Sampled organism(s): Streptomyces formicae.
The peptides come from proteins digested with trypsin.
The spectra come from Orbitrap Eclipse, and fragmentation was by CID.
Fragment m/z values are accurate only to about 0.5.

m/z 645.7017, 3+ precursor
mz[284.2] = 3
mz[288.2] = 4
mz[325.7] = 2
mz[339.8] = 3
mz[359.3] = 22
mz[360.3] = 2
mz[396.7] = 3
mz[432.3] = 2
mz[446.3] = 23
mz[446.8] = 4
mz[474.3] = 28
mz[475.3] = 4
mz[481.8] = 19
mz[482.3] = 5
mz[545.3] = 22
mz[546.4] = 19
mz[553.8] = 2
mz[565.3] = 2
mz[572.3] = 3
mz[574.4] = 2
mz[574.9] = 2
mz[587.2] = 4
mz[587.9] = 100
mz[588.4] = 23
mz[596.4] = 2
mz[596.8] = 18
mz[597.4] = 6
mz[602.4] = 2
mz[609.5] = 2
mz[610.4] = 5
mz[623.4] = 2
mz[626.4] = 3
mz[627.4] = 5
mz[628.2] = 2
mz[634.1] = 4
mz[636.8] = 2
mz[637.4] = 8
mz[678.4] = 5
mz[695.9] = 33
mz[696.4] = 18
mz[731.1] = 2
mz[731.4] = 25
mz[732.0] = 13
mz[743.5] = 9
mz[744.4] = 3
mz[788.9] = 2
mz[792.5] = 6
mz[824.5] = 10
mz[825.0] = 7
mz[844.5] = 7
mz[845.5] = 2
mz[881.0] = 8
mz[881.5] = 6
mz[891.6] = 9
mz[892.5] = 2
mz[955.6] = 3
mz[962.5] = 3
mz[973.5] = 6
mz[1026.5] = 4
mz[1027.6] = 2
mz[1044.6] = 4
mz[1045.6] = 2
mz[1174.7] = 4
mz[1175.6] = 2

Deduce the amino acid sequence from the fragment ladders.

For the precursor at m/z 645.7017 in charge state 3+, the neutral mass is 1934.083 Da.

y ladder from the C-terminus, baseline water + proton = 19.018:
y2 288.2: +269.2 = a gap consistent with L/I + R
y3 359.3: +71.1 = A
y4 474.3: +115.0 = D
y5 545.3: +71.0 = A
y7 743.5: +198.2 = a gap consistent with P + T, or V + V
y8 844.5: +101.0 = T
y9 973.5: +129.0 = E
y10 1044.6: +71.1 = A
Spacing between the final y ion and MH+: 890.5 = a gap (residues unknown)

b series, N-terminal end first, starting from the mass of a proton (1.007):
b2 565.3: +564.3 = a gap consistent with E + M, or F + L/I, or L/I + M(+15.99), or P + Y, after taking off the terminal +304.21
b3 678.4: +113.1 = L/I
b4 792.5: +114.1 = N
b5 891.6: +99.1 = V
b6 962.5: +70.9 = A

The steps fix [564.3]LNVAET[198.2]ADA[269.2], where a mass stands for residues that they leave open. Mass does not tell L from I, so L stands for either.

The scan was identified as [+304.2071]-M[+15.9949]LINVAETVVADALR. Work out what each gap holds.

564.3 Da is [+304.2071]-M[+15.9949]L, whose residues add up to 564.327.
198.2 Da is VV, whose residues add up to 198.137.
269.2 Da is LR, whose residues add up to 269.185.
The peptide's calculated mass is 1934.083 Da.

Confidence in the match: 99%
Peak annotations: 288.2: y2 | 359.3: y3 | 360.3: y3 isotope | 446.3: b5^2 | 474.3: y4 | 475.3: y4 isotope | 481.8: b6^2 | 545.3: y5 | 565.3: b2 | 572.3: y11^2 | 587.9: b8-18^2 | 596.8: b8^2 | 626.4: y6-18 | 627.4: y6-17 | 637.4: b9-18^2 | 678.4: b3 | 695.9: b10^2 | 731.4: b11^2 | 743.5: y7 | 744.4: y7 isotope | 792.5: b4 | 824.5: b13^2 | 844.5: y8 | 845.5: y8 isotope | 881.0: b14^2 | 891.6: b5 | 892.5: b5 isotope | 955.6: y9-18 | 962.5: b6 | 973.5: y9 | 1026.5: y10-18 | 1027.6: y10-18 isotope | 1044.6: y10 | 1045.6: y10 isotope | 1174.7: b8-18